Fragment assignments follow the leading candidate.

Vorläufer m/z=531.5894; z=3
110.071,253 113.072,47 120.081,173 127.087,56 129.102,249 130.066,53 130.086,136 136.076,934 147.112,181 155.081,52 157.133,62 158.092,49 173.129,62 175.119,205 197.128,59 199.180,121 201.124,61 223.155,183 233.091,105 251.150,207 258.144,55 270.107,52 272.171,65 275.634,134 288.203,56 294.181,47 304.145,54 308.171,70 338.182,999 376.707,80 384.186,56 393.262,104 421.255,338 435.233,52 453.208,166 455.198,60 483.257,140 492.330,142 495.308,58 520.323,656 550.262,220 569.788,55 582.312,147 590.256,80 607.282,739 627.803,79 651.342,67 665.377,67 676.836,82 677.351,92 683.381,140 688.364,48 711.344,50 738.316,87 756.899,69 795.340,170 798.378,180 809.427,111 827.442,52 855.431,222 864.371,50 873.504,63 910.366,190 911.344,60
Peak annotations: immonium H at 110.071; GP-CO internal at 127.087; immonium Y at 136.076; GP internal at 155.081; y1-NH3 at 158.092; y1 at 175.119; a2 at 223.155; b2 at 251.150; GPD internal at 270.107; y4++ at 275.634; y5++ at 304.145; b3 at 308.171; y2 at 338.182; a4 at 393.262; b4 at 421.255; y3 at 453.208; a5 at 492.330; b5 at 520.323; y4 at 550.262; y5-NH3 at 590.256; y5 at 607.282; b6-H2O at 665.377; b6 at 683.381; y6 at 738.316; y7 at 795.340; a8 at 827.442; b8 at 855.431; y8 at 910.366
Peptide matches:
  HIGLVYS[Formyl]GMGPDYR (0.90)
Mods: formylation on S7
Chemical formula: C71H105N19O21S
Share of listed intensity explained: 68%
Bonds covered: 12 of 13
Species: Homo sapiens
Measured neutral mass: 1591.746 Da
Stretches of unproven order: H1-I2

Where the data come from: The sample comes from Homo sapiens. Conditions of this sample: material: brain tissue, Brodmann area 39; extract: sarkosyl-insoluble fraction; clinical group: progressive supranuclear palsy. Protease: trypsin. The measurements used Q Exactive HF as the mass spectrometer and HCD for fragmentation.